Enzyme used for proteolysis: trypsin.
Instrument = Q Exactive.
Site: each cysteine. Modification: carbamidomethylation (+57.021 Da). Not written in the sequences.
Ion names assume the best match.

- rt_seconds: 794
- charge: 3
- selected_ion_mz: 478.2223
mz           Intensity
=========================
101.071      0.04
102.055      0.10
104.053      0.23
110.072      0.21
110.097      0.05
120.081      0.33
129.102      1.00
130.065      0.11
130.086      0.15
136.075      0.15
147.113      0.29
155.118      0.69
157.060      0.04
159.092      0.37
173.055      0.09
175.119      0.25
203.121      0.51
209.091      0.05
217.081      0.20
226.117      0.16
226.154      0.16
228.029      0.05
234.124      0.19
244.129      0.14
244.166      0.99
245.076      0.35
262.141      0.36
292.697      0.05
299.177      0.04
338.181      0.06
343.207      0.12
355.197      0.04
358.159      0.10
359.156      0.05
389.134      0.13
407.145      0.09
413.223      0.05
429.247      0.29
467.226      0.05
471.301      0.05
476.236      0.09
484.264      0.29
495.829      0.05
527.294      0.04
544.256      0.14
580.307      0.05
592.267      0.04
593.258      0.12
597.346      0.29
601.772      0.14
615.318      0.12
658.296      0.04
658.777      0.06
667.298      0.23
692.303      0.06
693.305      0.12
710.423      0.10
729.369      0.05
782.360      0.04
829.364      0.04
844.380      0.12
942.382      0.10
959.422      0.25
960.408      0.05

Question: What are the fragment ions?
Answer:
129.102 → y(1)-H2O+
244.166 → y(2)+
203.121 → a(2)+
159.092 → immonium W
429.247 → y(4)+
147.113 → y(1)+
959.422 → y(8)+
667.298 → y(11)++
104.053 → immonium M
226.154 → y(2)-H2O+
130.086 → y(1)-NH3+
544.256 → y(9)++
601.772 → y(10)++
844.380 → y(7)+
593.258 → y(10)-NH3++
615.318 → y(5)+
942.382 → y(8)-NH3+
658.777 → y(11)-NH3++
359.156 → int DKD
729.369 → y(6)+
355.197 → y(3)-NH3+
101.071 → immonium Q
658.296 → y(11)-H2O++

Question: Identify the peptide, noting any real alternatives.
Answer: VMDKDDNWGQPK (0.99)

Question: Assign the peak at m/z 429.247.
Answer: That's y(4)+ at m/z 429.247, in other words the last 4 residues (GQPK), charge 1+.